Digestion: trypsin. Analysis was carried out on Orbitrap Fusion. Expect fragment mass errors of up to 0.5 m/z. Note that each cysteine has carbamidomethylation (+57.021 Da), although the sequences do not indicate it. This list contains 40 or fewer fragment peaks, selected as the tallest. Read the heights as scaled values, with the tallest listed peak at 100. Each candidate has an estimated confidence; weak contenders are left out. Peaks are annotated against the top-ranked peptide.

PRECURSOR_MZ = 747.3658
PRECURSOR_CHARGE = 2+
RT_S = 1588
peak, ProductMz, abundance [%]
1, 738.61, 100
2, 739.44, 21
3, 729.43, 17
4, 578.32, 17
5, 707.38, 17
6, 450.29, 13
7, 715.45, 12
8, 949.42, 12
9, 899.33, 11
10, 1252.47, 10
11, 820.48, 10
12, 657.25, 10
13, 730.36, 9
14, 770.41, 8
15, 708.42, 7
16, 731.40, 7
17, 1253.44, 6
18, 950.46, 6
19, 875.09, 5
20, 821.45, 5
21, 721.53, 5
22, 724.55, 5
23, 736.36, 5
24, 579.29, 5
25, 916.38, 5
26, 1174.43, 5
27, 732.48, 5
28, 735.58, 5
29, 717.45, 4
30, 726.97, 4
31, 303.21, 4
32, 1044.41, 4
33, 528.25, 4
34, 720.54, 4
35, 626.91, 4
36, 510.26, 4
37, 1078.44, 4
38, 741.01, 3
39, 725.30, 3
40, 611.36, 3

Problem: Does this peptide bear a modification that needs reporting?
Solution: No modification to report.

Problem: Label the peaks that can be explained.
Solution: y_2 +QR = 303.21 | y_3 +F = 450.29 | y_4 +Q = 578.32 | y_5 +E = 707.38 | y_6 +L = 820.48 | y_7 +E = 949.42 | y_8 +E = 1078.44 | y_10 +SS = 1252.47 | y_10²⁺ = 626.91 | b_8 = 916.38 | b_9 +Q = 1044.41 | b_5-NH3 = 528.25 | b_6-NH3 = 657.25 | b_7-NH3 = 770.41 | b_8-NH3 = 899.33 | prec-H2O²⁺ = 738.61 | y_4 iso1 = 579.29 | y_5 iso1 = 708.42 | y_6 iso1 = 821.45 | y_7 iso1 = 950.46 | y_10 iso1 = 1253.44

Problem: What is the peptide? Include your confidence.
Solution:
1) QLSSEELEQFQR 0.99

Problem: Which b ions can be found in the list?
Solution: b8 and b9.